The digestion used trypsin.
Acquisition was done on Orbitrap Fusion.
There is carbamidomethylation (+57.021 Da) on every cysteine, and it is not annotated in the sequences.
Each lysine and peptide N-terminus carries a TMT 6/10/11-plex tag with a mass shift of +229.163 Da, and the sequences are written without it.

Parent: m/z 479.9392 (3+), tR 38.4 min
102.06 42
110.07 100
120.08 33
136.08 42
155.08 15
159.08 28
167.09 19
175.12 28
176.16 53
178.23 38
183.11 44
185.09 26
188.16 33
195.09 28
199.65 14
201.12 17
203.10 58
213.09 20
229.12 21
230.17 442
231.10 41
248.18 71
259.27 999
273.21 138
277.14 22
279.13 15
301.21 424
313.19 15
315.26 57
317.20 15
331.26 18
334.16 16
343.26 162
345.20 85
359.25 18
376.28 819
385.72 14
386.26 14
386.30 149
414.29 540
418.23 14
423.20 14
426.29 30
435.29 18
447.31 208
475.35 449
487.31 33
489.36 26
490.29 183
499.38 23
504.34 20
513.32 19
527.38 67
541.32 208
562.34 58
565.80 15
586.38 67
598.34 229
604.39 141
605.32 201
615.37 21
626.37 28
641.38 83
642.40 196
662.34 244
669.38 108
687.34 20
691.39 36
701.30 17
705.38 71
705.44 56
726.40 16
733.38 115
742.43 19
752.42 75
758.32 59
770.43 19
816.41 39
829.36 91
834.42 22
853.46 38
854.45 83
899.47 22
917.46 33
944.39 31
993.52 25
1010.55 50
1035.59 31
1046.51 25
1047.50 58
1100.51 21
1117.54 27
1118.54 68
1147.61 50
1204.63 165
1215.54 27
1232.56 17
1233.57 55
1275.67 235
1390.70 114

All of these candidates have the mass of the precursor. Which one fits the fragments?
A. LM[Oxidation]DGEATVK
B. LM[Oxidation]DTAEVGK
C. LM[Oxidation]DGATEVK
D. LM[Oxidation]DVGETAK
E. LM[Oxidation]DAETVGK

The answer is C. Matched b and y ions: 6 for A, 4 for B, 10 for C, 5 for D and 4 for E.

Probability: 99%
Explained peaks: 376.28 -> y1, 475.35 -> y2, 604.39 -> y3, 705.44 -> y4, 343.26 -> b1, 490.29 -> b2, 605.32 -> b3, 662.34 -> b4, 733.38 -> b5, 834.42 -> b6, 359.25 -> y1-NH3, 586.38 -> y3-H2O, 426.29 -> b2-CH4SO, 541.32 -> b3-CH4SO, 598.34 -> b4-CH4SO, 669.38 -> b5-CH4SO, 816.41 -> b6-H2O, 899.47 -> b7-CH4SO, 315.26 -> a1, 705.38 -> a5, 102.06 -> imm(E), 230.17 -> whole tag